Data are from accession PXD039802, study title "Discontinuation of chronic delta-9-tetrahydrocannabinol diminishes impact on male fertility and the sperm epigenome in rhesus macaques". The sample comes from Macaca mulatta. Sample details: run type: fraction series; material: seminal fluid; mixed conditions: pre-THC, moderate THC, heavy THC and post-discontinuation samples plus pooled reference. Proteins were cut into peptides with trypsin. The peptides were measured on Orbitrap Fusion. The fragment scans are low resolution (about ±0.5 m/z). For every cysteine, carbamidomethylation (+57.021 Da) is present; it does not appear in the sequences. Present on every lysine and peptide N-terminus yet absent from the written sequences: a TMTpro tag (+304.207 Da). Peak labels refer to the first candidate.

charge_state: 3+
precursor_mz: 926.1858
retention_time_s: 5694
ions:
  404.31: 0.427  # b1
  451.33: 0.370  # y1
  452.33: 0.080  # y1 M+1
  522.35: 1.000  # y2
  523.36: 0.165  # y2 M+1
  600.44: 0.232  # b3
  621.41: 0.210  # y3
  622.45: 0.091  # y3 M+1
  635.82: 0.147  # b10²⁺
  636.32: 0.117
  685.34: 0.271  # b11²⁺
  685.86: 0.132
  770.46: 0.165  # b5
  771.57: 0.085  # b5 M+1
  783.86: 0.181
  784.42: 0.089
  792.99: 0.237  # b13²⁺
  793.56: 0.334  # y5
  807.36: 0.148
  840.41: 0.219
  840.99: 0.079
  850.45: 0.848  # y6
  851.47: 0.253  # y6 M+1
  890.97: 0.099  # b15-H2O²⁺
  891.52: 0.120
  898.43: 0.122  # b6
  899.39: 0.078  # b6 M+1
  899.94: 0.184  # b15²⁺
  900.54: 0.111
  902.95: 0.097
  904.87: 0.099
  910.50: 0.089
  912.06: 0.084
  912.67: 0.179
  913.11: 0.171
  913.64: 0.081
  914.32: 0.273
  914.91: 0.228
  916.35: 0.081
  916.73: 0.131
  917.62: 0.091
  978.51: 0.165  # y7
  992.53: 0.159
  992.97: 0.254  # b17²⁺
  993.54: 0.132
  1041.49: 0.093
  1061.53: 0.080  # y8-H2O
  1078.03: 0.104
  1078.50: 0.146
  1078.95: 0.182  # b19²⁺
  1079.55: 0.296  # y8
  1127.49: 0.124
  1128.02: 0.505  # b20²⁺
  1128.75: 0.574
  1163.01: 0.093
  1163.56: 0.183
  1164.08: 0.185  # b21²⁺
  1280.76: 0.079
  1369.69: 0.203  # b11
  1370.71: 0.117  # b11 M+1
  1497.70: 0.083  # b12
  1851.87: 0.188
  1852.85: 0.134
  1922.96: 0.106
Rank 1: VPVAVQGEDAVQSLTQGDGVAK
Probability: 99%
Modifications: only the fixed ones
Calculated monoisotopic mass: 2775.5264 Da
Error: +3.3 ppm
Backbone bonds with an ion: 15 of 21
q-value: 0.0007
Observed mass: 2775.536 Da
Stretches of unproven order: P2-V3, A4-V5, G7-A10, D18-G19